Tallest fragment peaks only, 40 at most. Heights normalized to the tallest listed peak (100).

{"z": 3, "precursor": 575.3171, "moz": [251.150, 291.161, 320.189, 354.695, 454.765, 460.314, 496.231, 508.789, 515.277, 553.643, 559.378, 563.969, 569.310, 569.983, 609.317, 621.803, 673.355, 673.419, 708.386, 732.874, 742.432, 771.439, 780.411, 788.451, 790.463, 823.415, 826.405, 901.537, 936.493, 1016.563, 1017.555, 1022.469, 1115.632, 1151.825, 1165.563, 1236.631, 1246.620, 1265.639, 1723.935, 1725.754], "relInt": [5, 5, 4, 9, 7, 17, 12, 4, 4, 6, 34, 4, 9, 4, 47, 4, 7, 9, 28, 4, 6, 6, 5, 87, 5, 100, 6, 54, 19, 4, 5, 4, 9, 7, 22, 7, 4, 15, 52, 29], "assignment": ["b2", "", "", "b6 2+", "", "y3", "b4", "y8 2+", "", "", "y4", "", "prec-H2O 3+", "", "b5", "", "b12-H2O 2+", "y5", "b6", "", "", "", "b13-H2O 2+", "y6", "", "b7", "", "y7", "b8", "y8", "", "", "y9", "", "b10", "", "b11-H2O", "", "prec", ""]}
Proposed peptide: LHNMIVDLDNVVK[hydroxyisobutyryl]K [85%] or other [15%]
Calculated monoisotopic mass: 1722.9338 Da
Bond coverage: 9 of 13
From protein: MICOS complex subunit Mic60 (Immt, Q8CAQ8)
Protein positions: 330-343
Protein's organism: Mus musculus
Measured neutral mass: 1722.929 Da

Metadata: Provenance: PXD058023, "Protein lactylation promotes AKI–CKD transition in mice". Sampled organism(s): Mus musculus. Proteins were proteolysed with trypsin. Mass spectrometer used: timsTOF Pro. Note that fragments of known charge are reported as if singly charged.